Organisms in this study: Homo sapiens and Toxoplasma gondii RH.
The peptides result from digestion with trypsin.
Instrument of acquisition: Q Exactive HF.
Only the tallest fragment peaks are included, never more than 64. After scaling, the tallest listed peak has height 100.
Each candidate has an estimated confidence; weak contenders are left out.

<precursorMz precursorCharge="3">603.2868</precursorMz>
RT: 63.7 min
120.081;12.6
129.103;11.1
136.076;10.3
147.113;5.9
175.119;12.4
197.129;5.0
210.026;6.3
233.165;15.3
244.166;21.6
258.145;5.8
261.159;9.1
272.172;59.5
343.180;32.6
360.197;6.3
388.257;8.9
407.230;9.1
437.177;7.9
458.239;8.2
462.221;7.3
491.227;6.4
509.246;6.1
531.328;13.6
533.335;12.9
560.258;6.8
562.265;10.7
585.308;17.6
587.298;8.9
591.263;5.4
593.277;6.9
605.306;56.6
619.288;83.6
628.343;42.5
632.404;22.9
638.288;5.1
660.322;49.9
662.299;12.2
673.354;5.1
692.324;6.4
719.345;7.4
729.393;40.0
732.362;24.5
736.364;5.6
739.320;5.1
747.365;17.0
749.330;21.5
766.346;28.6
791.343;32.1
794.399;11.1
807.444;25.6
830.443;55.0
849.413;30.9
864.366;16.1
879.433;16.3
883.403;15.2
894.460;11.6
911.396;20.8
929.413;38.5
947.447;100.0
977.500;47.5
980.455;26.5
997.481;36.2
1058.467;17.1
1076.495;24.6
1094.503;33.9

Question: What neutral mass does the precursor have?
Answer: 1806.839 Da, obtained as 3 × (m/z − 1.00728).

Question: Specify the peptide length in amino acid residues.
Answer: It contains 16 residues.

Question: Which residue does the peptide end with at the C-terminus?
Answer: Lysine, symbol K.

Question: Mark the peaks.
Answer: [(147.113, "y1+"), (244.166, "y2+"), (491.227, "y4+"), (562.265, "y5+"), (619.288, "y6+"), (732.362, "y7+"), (879.433, "y8+"), (766.346, "b7+"), (929.413, "b8+"), (1076.495, "b9+"), (129.103, "y1-H2O+"), (749.330, "b7-NH3+"), (911.396, "b8-H2O+"), (1058.467, "b9-H2O+"), (120.081, "immonium F"), (136.076, "immonium Y")]

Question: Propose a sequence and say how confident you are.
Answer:
  QLHTDNGYFIGASC[+57.0215]PK, probability 99%

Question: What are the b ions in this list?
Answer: b7, b8 and b9.

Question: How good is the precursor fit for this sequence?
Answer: The expected m/z is 603.2859, making the error +1.5 ppm.

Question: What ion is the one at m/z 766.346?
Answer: The identity of the m/z 766.346 peak is b7+: the first 7 residues (QLHTDNG), charge 1+.

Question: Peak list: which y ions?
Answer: y1, y2, y4, y5, y6, y7 and y8.